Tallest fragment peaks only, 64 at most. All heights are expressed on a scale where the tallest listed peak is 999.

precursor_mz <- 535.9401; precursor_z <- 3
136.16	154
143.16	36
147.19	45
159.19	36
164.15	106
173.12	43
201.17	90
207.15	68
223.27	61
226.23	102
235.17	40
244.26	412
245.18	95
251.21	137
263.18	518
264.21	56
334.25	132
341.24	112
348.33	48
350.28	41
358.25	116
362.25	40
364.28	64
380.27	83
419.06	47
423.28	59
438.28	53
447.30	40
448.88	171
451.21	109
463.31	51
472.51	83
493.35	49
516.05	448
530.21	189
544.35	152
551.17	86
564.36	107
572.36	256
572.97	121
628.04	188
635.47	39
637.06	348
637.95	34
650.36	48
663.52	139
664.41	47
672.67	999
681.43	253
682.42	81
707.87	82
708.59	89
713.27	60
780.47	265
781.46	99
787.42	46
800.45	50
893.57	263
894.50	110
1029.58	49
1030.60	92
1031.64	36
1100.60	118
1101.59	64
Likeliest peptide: [Formyl]-YAAELHLVHWNPK [fairly high, 85%]
Mass error: -7.1 ppm
Share of listed intensity explained: 73%
Bonds covered: 12 of 12
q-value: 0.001
From protein: Carbonic anhydrase 3 (CA3, P07451)
Residues: 114-126
Observed mass: 1604.798 Da
Order taken from the database: none
Fragment annotation:
- 136.16: imm Y
- 147.19: y1
- 159.19: imm W
- 164.15: a1
- 226.23: y2-H2O
- 235.17: a2
- 244.26: y2
- 263.18: b2
- 334.25: b3
- 341.24: y3-NH3 or y5 2+
- 348.33: b6-H2O 2+
- 358.25: y3
- 447.30: y7 2+
- 472.51: y12 3+
- 516.05: y8 2+
- 530.21: p-H2O 3+
- 544.35: y4
- 572.36: y9 2+
- 628.04: y10-H2O 2+
- 637.06: y10 2+
- 663.52: y11-H2O 2+ or y5-H2O
- 672.67: y11 2+
- 681.43: y5
- 682.42: y5 iso1
- 707.87: y12 2+
- 713.27: b6
- 780.47: y6
- 781.46: y6 iso1
- 893.57: y7
- 894.50: y7 iso1
- 1030.60: y8
- 1031.64: y8 iso1

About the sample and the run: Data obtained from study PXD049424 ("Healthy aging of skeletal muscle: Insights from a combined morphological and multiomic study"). The sample material stems from Homo sapiens. The sample: material: skeletal muscle biopsy; clinical group: healthy (no neuromuscular disorder); extract: whole tissue protein lysate, tryptic digest. Peptides were produced with trypsin as the protease. How were the spectra acquired? On Orbitrap Fusion Lumos, using HCD. The fragment scans are low resolution (about ±0.5 m/z).